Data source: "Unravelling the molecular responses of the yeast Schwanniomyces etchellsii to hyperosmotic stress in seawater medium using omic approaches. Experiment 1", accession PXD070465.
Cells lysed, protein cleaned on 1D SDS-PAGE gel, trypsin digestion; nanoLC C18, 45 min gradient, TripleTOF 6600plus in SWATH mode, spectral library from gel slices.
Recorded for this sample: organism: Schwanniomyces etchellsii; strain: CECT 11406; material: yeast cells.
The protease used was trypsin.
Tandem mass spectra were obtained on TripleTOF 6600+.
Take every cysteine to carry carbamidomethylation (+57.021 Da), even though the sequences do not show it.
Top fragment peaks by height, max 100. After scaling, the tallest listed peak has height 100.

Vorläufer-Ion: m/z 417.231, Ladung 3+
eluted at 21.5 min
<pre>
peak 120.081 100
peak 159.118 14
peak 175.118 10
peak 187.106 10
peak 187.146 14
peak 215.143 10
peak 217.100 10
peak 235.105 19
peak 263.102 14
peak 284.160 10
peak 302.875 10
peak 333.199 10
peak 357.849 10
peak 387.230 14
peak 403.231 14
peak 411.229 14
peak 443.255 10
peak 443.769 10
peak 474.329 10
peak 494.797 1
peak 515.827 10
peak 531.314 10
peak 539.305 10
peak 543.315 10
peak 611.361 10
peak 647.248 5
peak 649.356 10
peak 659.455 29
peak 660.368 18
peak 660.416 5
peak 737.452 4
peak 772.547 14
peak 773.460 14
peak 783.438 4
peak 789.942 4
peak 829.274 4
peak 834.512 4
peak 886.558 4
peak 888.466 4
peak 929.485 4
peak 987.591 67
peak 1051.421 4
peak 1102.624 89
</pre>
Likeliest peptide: FDTLLEKIDR [almost certain, 99%]
Formula: C56H92N14O18
Theoretical neutral mass: 1248.6714 Da
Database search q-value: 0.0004
Residues whose order the peaks leave open: E6-K7, I8-D9
Annotated peaks:
immonium F 120.081
y9 1102.624
y8 987.591
a2 235.105
y5 660.368
b2 263.102
y6++ 387.230
y3 403.231
precursor-H2O+++ 411.229
y6 773.460
y1 175.118
y7++ 443.769